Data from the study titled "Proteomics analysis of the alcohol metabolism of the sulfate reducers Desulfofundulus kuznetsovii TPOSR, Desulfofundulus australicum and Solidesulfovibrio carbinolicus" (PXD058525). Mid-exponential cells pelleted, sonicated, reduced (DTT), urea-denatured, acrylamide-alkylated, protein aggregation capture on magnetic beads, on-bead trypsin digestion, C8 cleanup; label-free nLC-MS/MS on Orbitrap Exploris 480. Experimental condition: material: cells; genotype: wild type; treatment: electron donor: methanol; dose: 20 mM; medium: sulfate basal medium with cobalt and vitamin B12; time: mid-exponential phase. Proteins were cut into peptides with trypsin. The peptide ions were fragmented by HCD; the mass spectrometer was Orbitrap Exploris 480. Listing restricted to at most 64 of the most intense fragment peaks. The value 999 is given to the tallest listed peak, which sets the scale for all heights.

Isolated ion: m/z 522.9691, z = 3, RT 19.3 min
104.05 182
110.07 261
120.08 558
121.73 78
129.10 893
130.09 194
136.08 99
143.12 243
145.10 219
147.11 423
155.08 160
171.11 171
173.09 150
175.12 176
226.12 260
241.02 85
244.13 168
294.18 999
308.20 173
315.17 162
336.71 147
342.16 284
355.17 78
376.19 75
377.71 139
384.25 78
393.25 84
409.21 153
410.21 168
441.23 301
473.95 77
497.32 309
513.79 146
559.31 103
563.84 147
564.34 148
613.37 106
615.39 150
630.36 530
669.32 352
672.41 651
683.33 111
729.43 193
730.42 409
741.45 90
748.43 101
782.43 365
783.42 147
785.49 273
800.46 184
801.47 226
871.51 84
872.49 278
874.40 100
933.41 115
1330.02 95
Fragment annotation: 129.10 (y1-H2O), 672.41 (y6), 120.08 (imm(F)), 147.11 (y1), 669.32 (b6), 441.23 (b4), 342.16 (b3), 785.49 (y7), 110.07 (imm(H)), 130.09 (y1-NH3), 104.05 (imm(M)), 308.20 (y5(2+)), 615.39 (y5), 564.34 (y10(2+)+i), 336.71 (y6(2+)), 563.84 (y10(2+)), 613.37 (y11(2+)), 393.25 (y7(2+)), 384.25 (y7-H2O(2+)), 473.95 (y13(3+))
Proposed sequence: FGHVPMILGPDKKK (very high, 99%)
Formula: C73H119N19O17S; Calculated monoisotopic mass: 1565.8752 Da; Error: +6.5 ppm; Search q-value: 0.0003; Source protein: Glutamate--tRNA ligase (gltX, A0A4P6HHH1); Location: 223-236; Measured neutral mass: 1565.885 Da; Stretches of unproven order: G2-H3, P5-M6, P10-K13
Likely co-fragmented peptide: ATAAVAELAAR, charge 2, m/z 522.30; its peaks: 173.09 (b2), 175.12 (y1), 244.13 (b3), 315.17 (b4), 630.36 (y6), 729.43 (y7), 871.51 (y9)